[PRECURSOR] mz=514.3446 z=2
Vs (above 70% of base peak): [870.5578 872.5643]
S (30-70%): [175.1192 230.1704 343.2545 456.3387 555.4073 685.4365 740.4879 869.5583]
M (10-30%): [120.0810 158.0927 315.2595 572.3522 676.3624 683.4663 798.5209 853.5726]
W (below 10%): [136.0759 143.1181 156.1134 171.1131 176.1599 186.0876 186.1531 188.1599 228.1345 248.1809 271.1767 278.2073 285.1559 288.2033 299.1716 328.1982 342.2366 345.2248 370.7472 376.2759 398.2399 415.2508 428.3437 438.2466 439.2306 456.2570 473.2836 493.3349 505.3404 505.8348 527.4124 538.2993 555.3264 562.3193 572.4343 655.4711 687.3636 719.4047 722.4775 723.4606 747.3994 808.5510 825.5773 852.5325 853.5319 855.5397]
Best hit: [TMT6plex]-LLVQGLR, favoured; [TMT6plex]-LIVQGLR, outside chance
Ion assignments, assuming the first: 740.4879 is b5 | 230.1704 is intact tag | 175.1192 is y1 | 456.3387 is b2 | 555.4073 is b3 | 685.4365 is y6 | 343.2545 is b1 | 683.4663 is b4 | 315.2595 is a1 | 158.0927 is y1-NH3 | 572.3522 is y5 | 853.5726 is b6 | 328.1982 is y3-NH3 | 825.5773 is a6 | 456.2570 is y4-NH3 | 271.1767 is y2-NH3 | 723.4606 is b5-NH3 | 473.2836 is y4 | 428.3437 is a2 | 345.2248 is y3 | 505.3404 is p-H2O++ | 143.1181 is internal GL-CO | 655.4711 is a4 | 527.4124 is a3 | 555.3264 is y5-NH3 | 228.1345 is internal VQ | 171.1131 is internal GL | 288.2033 is y2 | 398.2399 is internal LVQG | 285.1559 is internal VQG | 299.1716 is internal QGL | 186.0876 is internal QG | 505.8348 is p-NH3++ | 722.4775 is b5-H2O

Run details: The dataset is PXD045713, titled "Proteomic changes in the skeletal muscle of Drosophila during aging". Taxon: Drosophila melanogaster. Sample conditions: run type: fraction series; strain: w1118; material: thorax (skeletal muscle), male; mixed conditions: age 1 week and 8 weeks; fraction: 14. Peptides were produced with trypsin as the protease. Run on Orbitrap Fusion, fragmented with HCD.